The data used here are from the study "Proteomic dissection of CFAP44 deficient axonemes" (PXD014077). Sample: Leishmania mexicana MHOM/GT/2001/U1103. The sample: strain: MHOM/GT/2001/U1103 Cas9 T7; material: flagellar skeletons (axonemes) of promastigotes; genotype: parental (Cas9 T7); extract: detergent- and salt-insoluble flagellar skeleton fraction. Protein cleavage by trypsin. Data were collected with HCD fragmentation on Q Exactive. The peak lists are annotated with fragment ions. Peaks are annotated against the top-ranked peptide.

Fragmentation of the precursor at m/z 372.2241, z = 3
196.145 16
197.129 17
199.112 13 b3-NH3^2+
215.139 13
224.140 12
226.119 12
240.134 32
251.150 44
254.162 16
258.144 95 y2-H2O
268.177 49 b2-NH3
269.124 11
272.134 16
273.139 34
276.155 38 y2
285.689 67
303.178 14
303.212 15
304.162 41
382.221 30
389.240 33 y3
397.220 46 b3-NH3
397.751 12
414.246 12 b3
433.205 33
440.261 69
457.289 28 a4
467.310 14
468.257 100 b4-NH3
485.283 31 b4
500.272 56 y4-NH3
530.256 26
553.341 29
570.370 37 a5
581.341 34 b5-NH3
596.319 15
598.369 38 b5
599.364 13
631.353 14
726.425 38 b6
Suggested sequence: KREAIQLEK
Confidence: 0.99
Modified residues: none; Molecular formula: C48H87N15O15; Monoisotopic mass: 1113.6506 Da; Error: -0.1 ppm; Cleavages seen: 5 of 8; Observed mass: 1113.650 Da